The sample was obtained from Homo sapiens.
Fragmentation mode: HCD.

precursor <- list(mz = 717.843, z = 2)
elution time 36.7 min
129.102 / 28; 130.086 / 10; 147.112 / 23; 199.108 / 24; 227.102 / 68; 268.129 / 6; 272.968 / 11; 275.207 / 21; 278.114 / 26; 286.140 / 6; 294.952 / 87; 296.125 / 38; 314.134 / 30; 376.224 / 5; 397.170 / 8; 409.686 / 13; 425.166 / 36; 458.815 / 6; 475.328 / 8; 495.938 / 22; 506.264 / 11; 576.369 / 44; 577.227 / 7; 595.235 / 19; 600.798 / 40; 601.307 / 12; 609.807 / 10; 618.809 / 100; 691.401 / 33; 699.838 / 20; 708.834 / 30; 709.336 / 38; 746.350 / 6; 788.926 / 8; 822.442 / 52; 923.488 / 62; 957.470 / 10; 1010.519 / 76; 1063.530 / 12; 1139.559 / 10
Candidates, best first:
1. (pyro)-QSPESTMDTSLKK: secure
Matched intensity: 74%
Order taken from the database: Q1-S2, S10-L11
Fragment matches:
129.102  y1-H2O
130.086  y1-NH3
147.112  y1
199.108  internal-PE-CO
227.102  internal-PE
268.129  a3
275.207  y2
278.114  b3-H2O
296.125  b3
314.134  internal-SPE
397.170  a4
425.166  b4
475.328  y4
576.369  y5
595.235  b6-H2O
609.807  y11-H2O²⁺
618.809  y11²⁺
691.401  y6
708.834  precursor-H2O²⁺
709.336  precursor-NH3²⁺
822.442  y7
923.488  y8
1010.519  y9
1139.559  y10